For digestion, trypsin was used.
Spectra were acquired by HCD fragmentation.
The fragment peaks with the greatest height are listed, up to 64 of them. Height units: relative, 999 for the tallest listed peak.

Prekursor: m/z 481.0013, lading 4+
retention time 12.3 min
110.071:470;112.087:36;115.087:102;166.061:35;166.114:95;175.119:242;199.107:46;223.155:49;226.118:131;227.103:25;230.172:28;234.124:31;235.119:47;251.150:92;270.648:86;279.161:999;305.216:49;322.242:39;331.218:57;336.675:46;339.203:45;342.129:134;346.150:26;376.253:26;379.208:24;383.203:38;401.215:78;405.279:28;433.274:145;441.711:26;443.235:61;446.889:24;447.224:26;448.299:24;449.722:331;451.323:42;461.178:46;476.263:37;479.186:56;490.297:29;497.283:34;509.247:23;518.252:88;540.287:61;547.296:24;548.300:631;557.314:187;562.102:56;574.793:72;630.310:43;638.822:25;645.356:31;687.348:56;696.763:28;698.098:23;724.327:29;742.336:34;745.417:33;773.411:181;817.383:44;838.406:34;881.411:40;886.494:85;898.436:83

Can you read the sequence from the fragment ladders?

The precursor ion (m/z 481.0013, charge 4+) has a neutral mass of 1919.976 Da.

For the y series, read from the C-terminus and start from water plus a proton (19.018):
y1 175.119: +156.101 = R
y2 331.218: +156.099 = R
y4 557.314: +226.096 = a gap that could be E + P
y? 898.436: +341.122 = a stretch of undetermined residues
MH+ minus the last y ion: 1022.55 = a stretch of undetermined residues

Start at 1.007 (a proton) and follow the b series from the N-terminus:
b1 433.274: +432.267 = Q with the terminal +304.21
b2 548.300: +115.026 = D
b3 645.356: +97.056 = P
b4 773.411: +128.055 = Q
b5 886.494: +113.083 = L/I

Given the precursor mass, the b ion at 886.494 and the y ion at 898.436 break bonds that are 137.06 apart: H

The steps fix [+304.2071]-QDPQLH(341.122 Da)(226.096 Da)RR, where a mass stands for residues that they leave open. Each L may be isoleucine.

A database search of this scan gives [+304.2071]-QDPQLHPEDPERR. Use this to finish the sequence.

- PED: calculated 341.122, observed 341.122
- PE: calculated 226.095, observed 226.096
The whole peptide comes to 1919.977 Da, against 1919.976 measured.

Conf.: very high, 99%
Peak labels: 110.071 (imm(H)); 112.087 (imm(R-NH3)); 166.114 (y2++); 175.119 (y1); 199.107 (PE-CO internal); 223.155 (LH-CO internal); 226.118 (PQ internal); 227.103 (PE internal); 235.119 (HP internal); 251.150 (LH internal); 270.648 (y4-NH3++); 279.161 (y4++); 305.216 (whole tag); 331.218 (y2); 336.675 (y5++); 339.203 (PQL internal); 342.129 (PED internal); 379.208 (QLH internal); 383.203 (PER internal); 405.279 (a1); 433.274 (b1); 443.235 (y3-NH3); 449.722 (y7++); 476.263 (PQLH internal); 479.186 (HPED internal); 509.247 (y8-H2O++); 518.252 (y8++); 540.287 (y4-NH3); 548.300 (b2); 557.314 (y4); 574.793 (y9++); 630.310 (y10-NH3++); 638.822 (y10++); 645.356 (b3); 687.348 (y11++); 724.327 (PEDPER internal); 745.417 (a4); 773.411 (b4); 881.411 (y7-NH3); 886.494 (b5); 898.436 (y7)